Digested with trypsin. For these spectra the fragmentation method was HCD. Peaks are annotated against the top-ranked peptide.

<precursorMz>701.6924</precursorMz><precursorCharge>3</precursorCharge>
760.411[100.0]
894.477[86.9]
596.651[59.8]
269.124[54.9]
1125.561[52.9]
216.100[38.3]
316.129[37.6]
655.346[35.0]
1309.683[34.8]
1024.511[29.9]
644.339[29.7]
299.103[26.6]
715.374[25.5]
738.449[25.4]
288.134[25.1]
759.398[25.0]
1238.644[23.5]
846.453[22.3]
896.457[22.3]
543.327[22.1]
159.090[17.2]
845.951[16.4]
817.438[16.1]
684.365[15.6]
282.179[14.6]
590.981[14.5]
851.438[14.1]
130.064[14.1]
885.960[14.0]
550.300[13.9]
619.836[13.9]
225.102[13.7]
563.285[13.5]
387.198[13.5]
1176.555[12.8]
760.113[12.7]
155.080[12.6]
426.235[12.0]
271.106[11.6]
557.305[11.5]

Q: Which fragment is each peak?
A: 543.327: y5; 759.398: y7; 896.457: y8; 1024.511: y10; 1125.561: y11; 563.285: y11++; 1238.644: y12; 619.836: y12++; 1309.683: y13; 655.346: y13++; 760.411: y15++; 817.438: y16++; 845.951: y17++; 894.477: y18++; 596.651: y18+++; 316.129: b2; 885.960: y18-NH3++; 288.134: a2; 155.080: internal PG; 269.124: internal PGN; 282.179: internal PIA; 550.300: internal PGNPIA; 159.090: imm W; 846.453: y17++ M+1

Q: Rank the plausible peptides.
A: WEPGNPIAITGAHTDSPALR
Assignment confidence: 0.99